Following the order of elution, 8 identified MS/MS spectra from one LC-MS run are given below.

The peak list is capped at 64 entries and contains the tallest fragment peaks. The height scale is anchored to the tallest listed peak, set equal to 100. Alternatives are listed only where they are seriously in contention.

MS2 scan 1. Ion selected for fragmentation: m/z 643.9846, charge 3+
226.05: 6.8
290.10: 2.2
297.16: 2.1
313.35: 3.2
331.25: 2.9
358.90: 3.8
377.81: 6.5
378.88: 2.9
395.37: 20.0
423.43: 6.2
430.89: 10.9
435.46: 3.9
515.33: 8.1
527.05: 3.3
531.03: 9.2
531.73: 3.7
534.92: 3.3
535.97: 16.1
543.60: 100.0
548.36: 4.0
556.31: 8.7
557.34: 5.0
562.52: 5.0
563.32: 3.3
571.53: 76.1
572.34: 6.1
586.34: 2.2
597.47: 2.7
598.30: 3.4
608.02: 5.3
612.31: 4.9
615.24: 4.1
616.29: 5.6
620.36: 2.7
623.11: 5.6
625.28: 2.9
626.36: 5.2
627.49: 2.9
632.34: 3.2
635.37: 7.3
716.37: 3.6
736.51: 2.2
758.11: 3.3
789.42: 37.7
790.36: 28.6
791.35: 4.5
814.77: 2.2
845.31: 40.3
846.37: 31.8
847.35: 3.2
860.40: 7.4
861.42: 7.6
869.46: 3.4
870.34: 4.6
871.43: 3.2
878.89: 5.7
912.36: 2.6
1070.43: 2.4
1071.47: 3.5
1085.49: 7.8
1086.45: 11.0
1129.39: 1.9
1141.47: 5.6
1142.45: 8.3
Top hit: (tmt)-TPQC(cam)EPQAPEM(ox)LQR - firm, 99%
Fragment assignments:
mz,ion
331.25,b1
395.37,y6++
430.89,y7++
535.97,b7++
543.60,y9++
556.31,b3
571.53,b8++
716.37,b4
789.42,y6
845.31,b5
860.40,y7
1070.43,b7
1085.49,y9
1141.47,b8

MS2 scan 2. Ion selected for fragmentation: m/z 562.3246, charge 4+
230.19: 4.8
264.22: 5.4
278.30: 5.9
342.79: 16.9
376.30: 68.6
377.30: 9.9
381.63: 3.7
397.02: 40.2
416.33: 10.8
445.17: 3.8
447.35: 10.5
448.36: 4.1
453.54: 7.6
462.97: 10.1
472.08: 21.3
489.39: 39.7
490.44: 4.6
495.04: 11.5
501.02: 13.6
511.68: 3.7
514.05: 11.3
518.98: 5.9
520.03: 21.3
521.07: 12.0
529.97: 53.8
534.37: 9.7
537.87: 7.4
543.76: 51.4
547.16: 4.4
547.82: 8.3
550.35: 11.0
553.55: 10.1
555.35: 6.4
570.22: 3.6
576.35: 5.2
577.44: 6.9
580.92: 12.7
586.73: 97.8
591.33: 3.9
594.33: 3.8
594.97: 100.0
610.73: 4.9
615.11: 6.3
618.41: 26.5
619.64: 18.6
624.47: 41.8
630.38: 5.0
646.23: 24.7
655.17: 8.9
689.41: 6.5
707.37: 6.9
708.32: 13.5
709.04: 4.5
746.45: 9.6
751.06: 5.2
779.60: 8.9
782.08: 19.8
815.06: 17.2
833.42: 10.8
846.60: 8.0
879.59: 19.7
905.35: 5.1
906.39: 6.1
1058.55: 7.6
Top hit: (tmt)-STHEFK(tmt)PQSGAEIK(tmt) - firm, 99%
Fragment assignments:
mz,ion
278.30,b3++
342.79,b4++
376.30,y1
377.30,y1 13C
416.33,b5++
489.39,y2
490.44,y2 13C
501.02,b9+++
529.97,y8++
543.76,b11+++
555.35,b3
586.73,b12+++
594.97,b6++
618.41,y3
624.47,b13+++
689.41,y4
707.37,b8++
708.32,y9++
746.45,y5
751.06,b9++
779.60,b10++
782.08,y10++
815.06,b11++
833.42,y6
846.60,y11++
879.59,b12++
1058.55,y8

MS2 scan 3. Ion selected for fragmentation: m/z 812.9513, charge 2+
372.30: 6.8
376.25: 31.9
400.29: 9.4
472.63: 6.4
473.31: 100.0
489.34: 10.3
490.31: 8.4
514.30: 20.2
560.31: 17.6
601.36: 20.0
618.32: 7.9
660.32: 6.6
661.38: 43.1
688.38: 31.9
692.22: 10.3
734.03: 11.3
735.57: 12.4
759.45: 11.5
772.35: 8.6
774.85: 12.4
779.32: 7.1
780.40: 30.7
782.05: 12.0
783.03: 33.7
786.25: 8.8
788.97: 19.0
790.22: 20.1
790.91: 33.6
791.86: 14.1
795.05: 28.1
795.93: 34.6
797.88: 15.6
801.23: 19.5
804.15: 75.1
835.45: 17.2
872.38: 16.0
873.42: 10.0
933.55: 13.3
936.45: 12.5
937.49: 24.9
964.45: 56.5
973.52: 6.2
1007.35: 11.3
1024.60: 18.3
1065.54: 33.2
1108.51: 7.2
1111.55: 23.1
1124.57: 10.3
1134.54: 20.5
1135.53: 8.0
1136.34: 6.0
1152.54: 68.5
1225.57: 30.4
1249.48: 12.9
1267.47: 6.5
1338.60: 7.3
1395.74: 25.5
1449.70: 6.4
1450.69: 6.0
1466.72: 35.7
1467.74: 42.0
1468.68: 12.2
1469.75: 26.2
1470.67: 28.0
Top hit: (tmt)-GLNSSFETSPK(tmt) - firm, 99%
Fragment assignments:
mz,ion
372.30,a2
376.25,y1
400.29,b2
473.31,y2
514.30,b3
560.31,y3
601.36,b4
660.32,a5
661.38,y4
688.38,b5
804.15,parent-H2O++
835.45,b6
936.45,a7
937.49,y6
964.45,b7
1024.60,y7
1065.54,b8
1111.55,y8
1124.57,a9
1134.54,b9-H2O
1152.54,b9
1225.57,y9
1249.48,b10
1338.60,y10

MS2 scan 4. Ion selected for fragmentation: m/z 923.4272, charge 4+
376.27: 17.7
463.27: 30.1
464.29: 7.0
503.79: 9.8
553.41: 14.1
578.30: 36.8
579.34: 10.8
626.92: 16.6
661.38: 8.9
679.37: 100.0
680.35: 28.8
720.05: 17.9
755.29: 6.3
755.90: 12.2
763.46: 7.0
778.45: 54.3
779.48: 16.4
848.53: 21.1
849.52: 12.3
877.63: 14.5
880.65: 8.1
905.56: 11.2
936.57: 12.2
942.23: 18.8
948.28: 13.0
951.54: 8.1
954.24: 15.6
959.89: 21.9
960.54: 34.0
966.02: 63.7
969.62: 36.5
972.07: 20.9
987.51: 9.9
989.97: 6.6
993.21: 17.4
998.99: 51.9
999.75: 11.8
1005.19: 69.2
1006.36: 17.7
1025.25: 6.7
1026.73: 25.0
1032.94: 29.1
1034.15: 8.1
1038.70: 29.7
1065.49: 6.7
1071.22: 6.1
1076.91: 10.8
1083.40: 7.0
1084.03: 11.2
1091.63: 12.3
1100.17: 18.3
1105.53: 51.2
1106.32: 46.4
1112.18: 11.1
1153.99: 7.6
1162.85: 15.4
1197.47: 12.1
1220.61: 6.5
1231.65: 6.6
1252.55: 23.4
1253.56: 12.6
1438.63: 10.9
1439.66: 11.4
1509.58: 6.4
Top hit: (tmt)-TTSEDNEVFGEADANQNNGTSSQDTAVTDSK(tmt) - firm, 99%
Fragment assignments:
mz,ion
376.27,y1
463.27,y2
464.29,y2 13C
553.41,b8++
578.30,y3
579.34,y3 13C
626.92,b9++
661.38,y4-H2O
679.37,y4
680.35,y4 13C
755.29,b12++
778.45,y5
779.48,y5 13C
848.53,b14++
877.63,y15++
905.56,b15++
960.54,b16-H2O++
969.62,b16++
1026.73,b17++
1065.49,y8
1083.40,b18++
1091.63,y19++
1105.53,b8
1112.18,b19++
1162.85,b20++
1252.55,b9
1253.56,b9 13C
1438.63,b11
1439.66,b11 13C
1509.58,b12

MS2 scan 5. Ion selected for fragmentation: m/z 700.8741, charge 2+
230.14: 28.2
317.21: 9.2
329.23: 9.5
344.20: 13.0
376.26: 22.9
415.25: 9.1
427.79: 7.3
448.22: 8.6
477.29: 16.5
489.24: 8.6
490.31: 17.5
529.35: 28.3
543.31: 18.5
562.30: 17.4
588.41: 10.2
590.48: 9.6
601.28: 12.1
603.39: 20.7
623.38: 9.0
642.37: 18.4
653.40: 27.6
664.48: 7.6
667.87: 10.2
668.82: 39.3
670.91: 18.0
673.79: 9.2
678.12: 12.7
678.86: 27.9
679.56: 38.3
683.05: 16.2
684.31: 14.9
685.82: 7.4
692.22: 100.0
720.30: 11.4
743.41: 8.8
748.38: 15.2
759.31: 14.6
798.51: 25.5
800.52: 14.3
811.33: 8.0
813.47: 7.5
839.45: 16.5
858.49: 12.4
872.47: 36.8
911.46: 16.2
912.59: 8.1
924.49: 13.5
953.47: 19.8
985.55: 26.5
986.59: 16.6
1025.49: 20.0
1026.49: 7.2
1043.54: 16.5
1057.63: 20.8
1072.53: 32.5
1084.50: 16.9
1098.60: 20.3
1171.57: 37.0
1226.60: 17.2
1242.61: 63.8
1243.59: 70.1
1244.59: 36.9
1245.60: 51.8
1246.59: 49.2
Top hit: (tmt)-SMNWYNK(tmt) - firm, 99%
Fragment assignments:
mz,ion
317.21,b1
376.26,y1
448.22,b2
477.29,y5++
490.31,y2
562.30,b3
653.40,y3
692.22,parent-H2O++
748.38,b4
839.45,y4
911.46,b5
912.59,b5 13C
953.47,y5
1025.49,b6
1026.49,b6 13C
1084.50,y6

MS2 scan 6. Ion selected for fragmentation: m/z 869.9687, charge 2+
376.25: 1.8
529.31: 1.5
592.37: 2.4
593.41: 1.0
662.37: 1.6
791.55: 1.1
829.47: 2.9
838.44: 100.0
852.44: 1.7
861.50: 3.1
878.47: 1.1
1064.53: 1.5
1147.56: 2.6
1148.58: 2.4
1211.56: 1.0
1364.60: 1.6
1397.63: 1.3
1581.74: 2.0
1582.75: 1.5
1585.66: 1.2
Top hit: (tmt)-QETSMILDSEK(tmt) - good, 90%
Fragment assignments:
mz,ion
376.25,y1
592.37,y3
593.41,y3 13C
1147.56,b8

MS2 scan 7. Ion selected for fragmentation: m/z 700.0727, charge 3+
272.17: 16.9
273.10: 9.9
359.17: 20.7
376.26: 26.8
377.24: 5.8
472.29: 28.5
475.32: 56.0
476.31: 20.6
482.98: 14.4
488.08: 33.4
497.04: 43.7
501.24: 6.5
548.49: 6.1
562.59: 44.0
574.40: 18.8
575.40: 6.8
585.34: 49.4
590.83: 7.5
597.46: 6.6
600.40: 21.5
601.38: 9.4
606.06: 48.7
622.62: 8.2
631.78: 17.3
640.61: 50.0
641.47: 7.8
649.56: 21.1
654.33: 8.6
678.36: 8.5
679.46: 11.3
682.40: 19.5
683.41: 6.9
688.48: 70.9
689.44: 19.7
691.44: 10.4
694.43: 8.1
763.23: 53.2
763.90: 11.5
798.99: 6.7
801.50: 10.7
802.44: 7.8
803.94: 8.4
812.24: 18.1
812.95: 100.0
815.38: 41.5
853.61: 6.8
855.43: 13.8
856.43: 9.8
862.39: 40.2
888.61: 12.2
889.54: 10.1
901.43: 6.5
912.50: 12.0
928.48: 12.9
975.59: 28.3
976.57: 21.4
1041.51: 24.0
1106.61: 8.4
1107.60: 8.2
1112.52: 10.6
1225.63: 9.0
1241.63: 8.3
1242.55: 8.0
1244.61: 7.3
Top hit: (tmt)-TAVVPASHMSSLNVVK(tmt) - firm, 99%
Fragment assignments:
mz,ion
376.26,y1
377.24,y1 13C
475.32,y2
476.31,y2 13C
497.04,b8++
501.24,b3
562.59,b9++
574.40,y3
575.40,y3 13C
600.40,b4
601.38,b4 13C
606.06,b10++
622.62,y9++
640.61,b11-H2O++
649.56,b11++
679.46,b5-H2O
688.48,y4
689.44,y4 13C
694.43,parent-H2O+++
763.23,b13++
801.50,y5
855.43,b7
856.43,b7 13C
862.39,b15++
888.61,y6
975.59,y7
976.57,y7 13C
1106.61,y8
1225.63,y9-H2O

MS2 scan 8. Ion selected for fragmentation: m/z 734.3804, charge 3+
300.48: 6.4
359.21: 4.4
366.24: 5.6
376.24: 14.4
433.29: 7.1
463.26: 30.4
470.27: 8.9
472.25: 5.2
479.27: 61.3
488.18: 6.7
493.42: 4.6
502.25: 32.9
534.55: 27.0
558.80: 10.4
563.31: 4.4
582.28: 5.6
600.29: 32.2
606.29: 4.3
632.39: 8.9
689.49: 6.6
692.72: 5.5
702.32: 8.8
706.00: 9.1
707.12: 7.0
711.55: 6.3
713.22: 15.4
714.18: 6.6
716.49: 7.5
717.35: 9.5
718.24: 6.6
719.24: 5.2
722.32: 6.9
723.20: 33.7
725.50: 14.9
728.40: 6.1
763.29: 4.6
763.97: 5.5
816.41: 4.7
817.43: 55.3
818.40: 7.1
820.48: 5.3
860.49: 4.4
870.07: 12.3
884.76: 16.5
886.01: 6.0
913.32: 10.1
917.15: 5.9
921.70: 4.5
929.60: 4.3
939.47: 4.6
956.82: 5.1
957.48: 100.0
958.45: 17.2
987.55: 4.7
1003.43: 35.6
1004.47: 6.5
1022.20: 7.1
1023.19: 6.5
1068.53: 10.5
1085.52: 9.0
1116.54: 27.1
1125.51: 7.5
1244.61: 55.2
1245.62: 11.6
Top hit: (tmt)-ELC(cam)GQWLQPEMHSK(tmt) - firm, 99%
Fragment assignments:
mz,ion
366.24,y4++
376.24,y1
463.26,y2
472.25,b2
479.27,y6++
502.25,b6++
558.80,b7++
582.28,y3-H2O
600.29,y3
632.39,b3
817.43,b5
818.40,b5 13C
860.49,y5
870.07,b12++
913.32,b13++
939.47,y6-H2O
957.48,y6
958.45,y6 13C
1003.43,b6
1004.47,b6 13C
1068.53,y7-NH3
1085.52,y7
1116.54,b7
1244.61,b8
1245.62,b8 13C

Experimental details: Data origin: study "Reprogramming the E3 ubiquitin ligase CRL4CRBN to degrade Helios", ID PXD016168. Derived from Homo sapiens. Experimental condition: run type: fraction series; strain: Jurkat; material: cells; health: T-cell acute lymphoblastic leukemia cell line; time: 4 hours; tmt channels: vehicle (DMSO) x3, ALV1 1 µM, ALV2 1 µM; fraction: 1. Proteins were cut into peptides with trypsin. Spectra from Orbitrap Fusion Lumos, fragmentation method CID. Low-resolution MS/MS; allow 0.5 m/z on fragment masses.